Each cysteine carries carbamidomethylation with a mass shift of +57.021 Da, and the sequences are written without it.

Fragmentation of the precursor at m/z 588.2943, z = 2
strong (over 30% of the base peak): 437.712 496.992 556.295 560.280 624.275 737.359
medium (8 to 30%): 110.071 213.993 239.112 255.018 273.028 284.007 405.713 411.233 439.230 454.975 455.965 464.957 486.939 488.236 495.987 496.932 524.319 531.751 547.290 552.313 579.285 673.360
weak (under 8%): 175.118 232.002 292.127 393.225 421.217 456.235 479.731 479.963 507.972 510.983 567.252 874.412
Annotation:
175.118,y(1)
567.252,y(5)
624.275,y(6)
737.359,y(7)
874.412,y(8)
437.712,y(8)(2+)
488.236,y(9)(2+)
531.751,y(10)(2+)
439.230,b(4)
552.313,b(5)
560.280,y(6)-CH4SO
673.360,y(7)-CH4SO
405.713,y(8)-CH4SO(2+)
456.235,y(9)-CH4SO(2+)
421.217,b(4)-H2O
411.233,a(4)
524.319,a(5)
556.295,prec-CH4SO(2+)
579.285,prec-H2O(2+)
239.112,TH internal
110.071,Imm-H
Hits:
1. LSTHLGSSM[Oxidation]AR (0.99)
Modifications: oxidation on M9 | Chemical formula: C47H82N16O17S | Error: -2.0 ppm | Source protein: Protein phosphatase 1 regulatory inhibitor subunit 16B (PPP1R16B, Q96T49) | Position in protein: 498-508 | Taxon: Homo sapiens | Measured neutral mass: 1174.574 Da | Order taken from the database: S7-A10

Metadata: The sample was taken from Homo sapiens. Fragmentation used: HCD.